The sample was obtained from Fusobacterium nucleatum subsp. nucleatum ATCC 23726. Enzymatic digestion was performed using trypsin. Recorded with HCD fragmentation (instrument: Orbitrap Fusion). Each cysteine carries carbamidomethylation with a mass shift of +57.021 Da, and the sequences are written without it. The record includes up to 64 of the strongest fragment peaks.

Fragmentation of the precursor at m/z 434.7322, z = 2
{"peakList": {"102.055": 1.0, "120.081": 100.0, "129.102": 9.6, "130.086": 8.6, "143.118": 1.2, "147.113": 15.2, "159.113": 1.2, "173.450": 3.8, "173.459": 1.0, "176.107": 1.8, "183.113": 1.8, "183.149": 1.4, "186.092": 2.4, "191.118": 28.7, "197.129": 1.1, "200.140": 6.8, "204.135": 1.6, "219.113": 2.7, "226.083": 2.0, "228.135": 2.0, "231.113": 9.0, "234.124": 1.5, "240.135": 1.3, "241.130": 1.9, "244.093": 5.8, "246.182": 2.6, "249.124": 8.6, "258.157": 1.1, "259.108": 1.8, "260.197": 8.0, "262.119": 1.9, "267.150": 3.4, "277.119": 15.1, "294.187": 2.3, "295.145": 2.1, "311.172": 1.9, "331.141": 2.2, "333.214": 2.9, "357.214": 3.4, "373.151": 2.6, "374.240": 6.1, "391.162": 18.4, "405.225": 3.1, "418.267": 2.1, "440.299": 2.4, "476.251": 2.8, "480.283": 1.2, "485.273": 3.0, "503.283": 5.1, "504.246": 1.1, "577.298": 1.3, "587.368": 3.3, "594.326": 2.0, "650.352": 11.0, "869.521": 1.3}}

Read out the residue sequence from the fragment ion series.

A precursor at m/z 434.7322 with charge 2+ means a neutral mass of 867.450 Da.

We read the y series from the C-terminus, starting from water plus a proton (19.018):
y1 147.113: +128.095 = K
y2 260.197: +113.084 = L/I
y3 374.240: +114.043 = N
y4 503.283: +129.043 = E
y5 650.352: +147.069 = F
How far from the last y ion to MH+? 218.11 = a gap that may be A + F (this step gives no order)

So far the sequence reads [218.11]FENLK, with masses in place of the unread parts. Leu and Ile weigh the same, so both are written L.

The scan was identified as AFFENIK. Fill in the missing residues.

- AF: calculated 218.106, observed 218.11
The whole peptide comes to 867.449 Da, against 867.450 measured.

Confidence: 0.99
Interpreted peaks: 102.055 is imm E | 120.081 is imm F | 129.102 is y1-H2O | 130.086 is y1-NH3 | 147.113 is y1 | 191.118 is a2 | 200.140 is int(NI-CO) | 219.113 is b2 | 226.083 is int(EN-H2O) | 228.135 is int(NI) | 244.093 is int(EN) | 260.197 is y2 | 267.150 is int(FF-CO) | 295.145 is int(FF) | 357.214 is y3-NH3 | 374.240 is y3 | 485.273 is y4-H2O | 503.283 is y4 | 504.246 is int(FENI) | 650.352 is y5
Probable second peptide in the scan: EFNFSVK/2 at m/z 435.72, with 246.182 is y2 | 277.119 is b2 | 333.214 is y3 | 391.162 is b3 | 480.283 is y4 | 594.326 is y5